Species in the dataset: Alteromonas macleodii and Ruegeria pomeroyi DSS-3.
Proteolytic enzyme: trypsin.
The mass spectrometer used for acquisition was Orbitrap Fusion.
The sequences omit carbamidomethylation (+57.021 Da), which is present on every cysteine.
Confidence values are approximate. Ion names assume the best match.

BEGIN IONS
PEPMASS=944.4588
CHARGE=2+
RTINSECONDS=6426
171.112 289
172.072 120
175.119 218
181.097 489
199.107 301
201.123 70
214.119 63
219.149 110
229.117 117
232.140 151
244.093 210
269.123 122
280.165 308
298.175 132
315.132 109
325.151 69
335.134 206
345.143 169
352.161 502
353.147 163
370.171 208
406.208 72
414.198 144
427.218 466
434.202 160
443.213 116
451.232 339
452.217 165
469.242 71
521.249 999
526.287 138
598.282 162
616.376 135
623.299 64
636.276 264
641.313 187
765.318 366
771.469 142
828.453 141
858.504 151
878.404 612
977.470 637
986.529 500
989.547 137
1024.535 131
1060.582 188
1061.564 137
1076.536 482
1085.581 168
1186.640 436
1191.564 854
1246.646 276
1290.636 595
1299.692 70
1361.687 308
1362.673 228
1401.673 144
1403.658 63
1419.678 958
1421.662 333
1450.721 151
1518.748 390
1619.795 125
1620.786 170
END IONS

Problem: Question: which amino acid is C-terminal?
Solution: It is arginine (R).

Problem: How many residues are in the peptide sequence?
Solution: Length: 18 residues.

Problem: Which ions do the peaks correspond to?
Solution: 175.119 = y1; 232.140 = y2; 521.249 = y5; 636.276 = y6; 765.318 = y7; 878.404 = y8; 977.470 = y9; 1076.536 = y10; 1191.564 = y11; 1290.636 = y12; 1419.678 = y13; 1518.748 = y14; 1619.795 = y15; 172.072 = b2; 269.123 = b3; 370.171 = b4; 469.242 = b5; 598.282 = b6; 1401.673 = y13-18; 352.161 = b4-18; 353.147 = b4-17; 451.232 = b5-18; 452.217 = b5-17; 171.112 = int. PT-28; 181.097 = int. PT-18; 199.107 = int. PT; 201.123 = int. TV; 229.117 = int. VE; 280.165 = int. PTV-18; 298.175 = int. PTV; 427.218 = int. PTVE; 443.213 = int. VEVD; 526.287 = int. PTVEV; 641.313 = int. PTVEVD; 1620.786 = y15 M+1

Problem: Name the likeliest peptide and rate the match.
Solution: GNPTVEVDVVLEDGTMGR
Posterior probability: 99%
Not ruled out: -

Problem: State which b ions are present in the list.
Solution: b2, b3, b4, b5 and b6.

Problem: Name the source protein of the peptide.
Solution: Enolase (eno, Q5LQL4, Ruegeria pomeroyi), residues 17 to 34.

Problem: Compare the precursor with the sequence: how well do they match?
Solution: Calc. m/z 944.4595, error -0.7 ppm.